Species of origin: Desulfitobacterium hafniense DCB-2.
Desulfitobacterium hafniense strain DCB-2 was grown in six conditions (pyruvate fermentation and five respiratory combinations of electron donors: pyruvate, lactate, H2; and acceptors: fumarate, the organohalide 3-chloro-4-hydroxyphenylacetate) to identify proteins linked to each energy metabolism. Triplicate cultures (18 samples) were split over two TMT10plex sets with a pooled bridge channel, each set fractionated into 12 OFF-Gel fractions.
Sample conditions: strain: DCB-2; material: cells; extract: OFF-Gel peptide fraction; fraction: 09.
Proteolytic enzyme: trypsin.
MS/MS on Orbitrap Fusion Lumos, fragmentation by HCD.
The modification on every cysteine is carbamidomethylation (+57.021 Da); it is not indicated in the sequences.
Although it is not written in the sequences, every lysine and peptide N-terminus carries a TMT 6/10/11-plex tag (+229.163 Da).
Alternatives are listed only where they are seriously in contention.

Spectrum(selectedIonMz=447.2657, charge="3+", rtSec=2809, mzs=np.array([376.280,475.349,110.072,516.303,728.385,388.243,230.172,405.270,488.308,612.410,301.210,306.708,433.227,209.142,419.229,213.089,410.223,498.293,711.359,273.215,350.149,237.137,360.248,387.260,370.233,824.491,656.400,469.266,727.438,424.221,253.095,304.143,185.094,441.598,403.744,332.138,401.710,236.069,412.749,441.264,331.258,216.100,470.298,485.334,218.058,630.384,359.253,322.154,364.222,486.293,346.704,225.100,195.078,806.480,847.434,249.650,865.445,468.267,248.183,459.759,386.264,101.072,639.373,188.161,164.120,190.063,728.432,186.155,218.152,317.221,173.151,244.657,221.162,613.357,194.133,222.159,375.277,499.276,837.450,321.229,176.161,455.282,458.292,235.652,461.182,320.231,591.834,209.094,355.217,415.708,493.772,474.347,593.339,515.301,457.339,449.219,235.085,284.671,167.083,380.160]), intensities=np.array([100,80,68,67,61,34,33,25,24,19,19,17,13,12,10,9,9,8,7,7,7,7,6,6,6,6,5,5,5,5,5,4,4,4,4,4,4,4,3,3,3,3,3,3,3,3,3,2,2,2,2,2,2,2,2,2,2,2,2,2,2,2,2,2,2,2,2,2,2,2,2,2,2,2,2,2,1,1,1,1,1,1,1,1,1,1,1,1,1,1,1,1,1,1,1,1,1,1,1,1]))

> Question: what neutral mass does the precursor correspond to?
1338.775 Da, calculated as (m/z − 1.00728) × 3.

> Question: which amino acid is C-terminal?
Lysine, K.

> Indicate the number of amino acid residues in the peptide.
Residues: 8.

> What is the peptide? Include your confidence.
ASQPDHVK
Confidence: 99%

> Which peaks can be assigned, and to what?
101.07 Q immonium, 110.07 H immonium, 185.09 int PD-CO, 209.14 int HV-CO, 213.09 int PD, 216.10 int SQ, 225.10 int DH-CO, 230.17 whole tag, 237.14 int HV, 253.10 int DH, 273.22 a1, 301.21 b1, 306.71 y3^2, 350.15 int PDH, 355.22 y4-H2O^2, 359.25 y1-NH3, 360.25 a2, 364.22 y4^2, 370.23 b2-H2O, 376.28 y1, 388.24 b2, 403.74 y5-H2O^2, 412.75 y5^2, 424.22 b6-H2O^2, 433.23 b6^2, 441.26 parent-H2O^3, 441.60 parent-H2O^3 13C, 449.22 int PDHV, 457.34 y2-H2O, 468.27 y6-NH3^2, 475.35 y2, 488.31 a3, 498.29 b3-H2O, 499.28 b3-NH3, 516.30 b3, 612.41 y3, 613.36 b4, 711.36 b5-NH3, 727.44 y4, 728.39 b5, 806.48 y5-H2O, 824.49 y5, 837.45 a6, 847.43 b6-H2O, 865.45 b6

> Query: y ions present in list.
y1, y2, y3, y4 and y5.

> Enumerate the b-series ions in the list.
b1, b2, b3, b4, b5 and b6.

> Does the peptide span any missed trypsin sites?
It has none.

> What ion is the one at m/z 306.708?
mz=306.708; ion=y3^2; description=the last 3 residues (HVK), charge 2+